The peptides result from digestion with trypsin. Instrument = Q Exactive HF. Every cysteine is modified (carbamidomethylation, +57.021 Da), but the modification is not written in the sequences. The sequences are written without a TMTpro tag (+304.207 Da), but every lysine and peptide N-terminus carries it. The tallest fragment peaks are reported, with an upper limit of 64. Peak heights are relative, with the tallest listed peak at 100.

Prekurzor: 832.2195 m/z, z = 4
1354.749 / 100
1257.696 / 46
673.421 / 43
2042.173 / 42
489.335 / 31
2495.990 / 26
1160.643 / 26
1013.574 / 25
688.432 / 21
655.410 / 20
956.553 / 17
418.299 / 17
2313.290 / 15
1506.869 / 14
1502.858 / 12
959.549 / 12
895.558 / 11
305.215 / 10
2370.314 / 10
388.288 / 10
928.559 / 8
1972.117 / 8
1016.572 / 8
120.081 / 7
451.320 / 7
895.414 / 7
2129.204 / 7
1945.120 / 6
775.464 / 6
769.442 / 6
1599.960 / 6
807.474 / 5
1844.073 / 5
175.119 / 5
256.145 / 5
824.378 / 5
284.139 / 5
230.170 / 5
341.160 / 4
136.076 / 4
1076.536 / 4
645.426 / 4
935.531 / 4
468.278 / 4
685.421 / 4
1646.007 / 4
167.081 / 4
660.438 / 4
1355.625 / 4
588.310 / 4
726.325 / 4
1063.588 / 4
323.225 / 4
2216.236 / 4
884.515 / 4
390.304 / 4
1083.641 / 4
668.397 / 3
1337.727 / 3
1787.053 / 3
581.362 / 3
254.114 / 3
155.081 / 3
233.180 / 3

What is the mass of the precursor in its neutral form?
That works out to 3324.849 Da: (m/z − 1.00728) × 4.

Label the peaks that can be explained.
175.119 is y(1) +R, 807.474 is y(7), 935.531 is y(8) +Q, 1063.588 is y(10) +GA, 1160.643 is y(11) +P, 1257.696 is y(12) +P, 1354.749 is y(13) +P, 1787.053 is y(14) +K, 1844.073 is y(15) +G, 1945.120 is y(16) +T, 2042.173 is y(17) +P, 2129.204 is y(18) +S, 2216.236 is y(19) +S, 2313.290 is y(20) +P, 2370.314 is y(21) +G, 418.299 is b(1) +I, 489.335 is b(2) +A, 673.421 is b(4) +PS, 956.553 is b(6) +PW, 1013.574 is b(7) +G, 1972.117 is b(14), 1337.727 is y(13)-NH3, 655.410 is b(4)-H2O, 390.304 is a(1), 645.426 is a(4), 928.559 is a(6), 155.081 is internal GP, 256.145 is internal PW-CO, 284.139 is internal PW, 341.160 is internal PWG, 688.432 is internal PTGK, 120.081 is imm F, 305.215 is tag ion

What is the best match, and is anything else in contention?
IAPSPWGPSSPTGKPPPGAQSSVVIFR [almost certain]

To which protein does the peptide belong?
RCG57798, isoform CRA_a (rCG_57798, A6JHL9), residues 78 to 104 (not unique: other genes encoding it, 1).

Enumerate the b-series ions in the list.
b1, b2, b4, b6, b7 and b14.